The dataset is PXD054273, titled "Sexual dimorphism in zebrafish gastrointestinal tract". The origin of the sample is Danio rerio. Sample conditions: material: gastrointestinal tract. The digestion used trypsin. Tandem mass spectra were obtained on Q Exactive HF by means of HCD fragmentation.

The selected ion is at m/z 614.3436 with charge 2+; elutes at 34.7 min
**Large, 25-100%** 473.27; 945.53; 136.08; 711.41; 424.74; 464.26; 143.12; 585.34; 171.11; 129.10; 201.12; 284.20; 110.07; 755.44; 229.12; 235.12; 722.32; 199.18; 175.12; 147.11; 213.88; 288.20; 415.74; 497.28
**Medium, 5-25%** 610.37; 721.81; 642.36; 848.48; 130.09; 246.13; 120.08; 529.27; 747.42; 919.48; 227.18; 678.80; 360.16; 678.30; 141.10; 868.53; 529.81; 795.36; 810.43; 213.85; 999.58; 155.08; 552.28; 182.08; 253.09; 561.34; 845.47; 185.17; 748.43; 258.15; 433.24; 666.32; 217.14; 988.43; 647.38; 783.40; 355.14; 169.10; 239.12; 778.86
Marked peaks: 110.07 = immonium H; 129.10 = y1-H2O; 130.09 = y1-NH3; 147.11 = y1; 201.12 = a2; 229.12 = b2; 360.16 = b3; 529.27 = y5; 642.36 = y6; 755.44 = y7; 868.53 = y8; 999.58 = y9
Candidates:
- EVMILITGSHK (0.99)
Mods: none | Elemental formula: C54H94N14O16S | Error: +2.7 ppm | Share of listed intensity explained: 20% | Protein match: Glucosamine-6-phosphate isomerase 1 isoform X1 (gnpda1, A0AC58H6B4) | Location: 198-208 | Organism: Danio rerio | Measured neutral mass: 1226.673 Da | Order taken from the database: E1-V2, T7-H10
Probable second peptide in the scan: HDLSVNEEGSQTISAQK, 3+, precursor 614.97. Ions: 253.09 = b2; 433.24 = y4; 552.28 = b5; 647.38 = y6; 666.32 = b6; 795.36 = b7; 919.48 = y9